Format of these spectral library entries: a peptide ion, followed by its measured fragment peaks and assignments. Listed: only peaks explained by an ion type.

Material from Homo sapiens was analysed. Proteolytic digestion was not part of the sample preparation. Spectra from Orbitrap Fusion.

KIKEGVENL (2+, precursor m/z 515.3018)
101.107 9 a1
102.055 45 imm(E)
132.102 43 y1
229.119 57 y2-NH3
242.187 23 b2
246.145 24 y2
286.140 21 internal EGV
370.283 15 b3
414.237 14 internal KEGV
481.315 17 b4-H2O
499.325 22 b4
627.418 19 a6
655.415 77 b6
771.389 53 y7-NH3
784.456 100 b7
788.416 94 y7
881.469 19 b8-NH3
898.493 28 b8
901.503 24 y8
Confidence in the match: 99%

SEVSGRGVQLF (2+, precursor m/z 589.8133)
102.055 3 imm(E)
120.081 25 imm(F)
166.087 17 y1
189.087 35 a2
217.082 50 b2
279.170 12 y2
616.302 6 b6
673.327 5 b7
744.403 27 a8
772.398 28 b8
776.443 22 y7
846.450 9 y8-NH3
863.473 100 y8
872.460 36 a9
900.453 90 b9
962.542 78 y9
985.549 30 a10
1013.542 10 b10
Confidence in the match: 99%

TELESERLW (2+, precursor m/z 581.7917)
102.055 5 imm(E)
203.103 44 a2
205.098 2 y1
215.139 7 internal EL-CO
231.098 45 b2
243.134 5 internal EL
344.181 3 b3
373.183 3 internal SER
474.281 8 y3
502.230 2 internal ESER
603.325 6 y4
690.358 57 y5
801.390 16 y6-H2O
819.400 68 y6
845.402 3 b7
932.484 100 y7
1043.513 4 y8-H2O
1061.527 5 y8
Confidence in the match: 99%

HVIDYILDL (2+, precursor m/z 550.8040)
110.072 14 imm(H)
132.102 20 y1
136.076 6 imm(Y)
209.140 25 a2
229.119 22 y2-H2O
237.135 31 b2
247.129 29 y2
328.187 3 internal VID
332.209 13 b3-H2O
342.203 2 y3-H2O
350.219 12 b3
392.182 6 internal IDY
447.237 3 b4-H2O
465.246 37 b4
491.251 4 internal VIDY
505.266 3 internal IDYI
600.315 36 a5
610.300 3 b5-H2O
628.310 100 b5
713.395 20 a6
723.383 3 b6-H2O
741.394 53 b6
854.478 6 b7
969.503 6 b8
Confidence in the match: 99%

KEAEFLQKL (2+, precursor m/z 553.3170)
101.107 9 a1
120.081 62 imm(F)
132.102 17 y1
201.087 22 internal EA
233.165 15 internal FL-CO
240.135 100 b2-H2O
241.118 12 b2-NH3
242.150 18 internal LQ
243.170 19 y2-NH3
257.161 10 internal QK
258.145 18 b2
260.197 78 y2
261.160 13 internal FL
277.118 18 internal EF
312.119 10 internal EAE-H2O
330.131 22 internal EAE
348.155 42 internal AEF
370.246 28 y3-H2O
371.229 27 y3-NH3
388.257 18 y3
389.219 15 internal FLQ
440.215 10 b4-H2O
458.225 12 b4
461.240 23 internal AEFL
477.198 13 internal EAEF
501.340 13 y4
544.806 14 parent-NH3++
577.301 16 a5
587.282 16 b5-H2O
588.269 16 b5-NH3
605.295 59 b5
690.385 35 a6
700.367 12 b6-H2O
718.377 65 b6
828.427 20 b7-H2O
829.413 19 b7-NH3
831.460 9 y7-NH3
846.438 56 b7
848.487 56 y7
959.527 14 y8-H2O
960.507 21 y8-NH3
977.529 30 y8
Confidence in the match: 99%

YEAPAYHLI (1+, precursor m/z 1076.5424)
240.134 17 internal APA
265.118 6 a2
293.113 28 b2
332.160 60 internal PAY
364.151 28 b3
382.246 87 y3
414.214 32 internal YHL
469.219 73 internal PAYH
485.251 8 internal AYHL
504.243 8 a5
532.241 45 b5
545.309 15 y4
582.303 53 internal PAYHL
667.310 28 a6
695.301 42 b6
713.399 50 y6
784.440 21 y7
804.369 75 a7
832.363 100 b7
917.447 15 a8
945.442 26 b8
Confidence in the match: 99%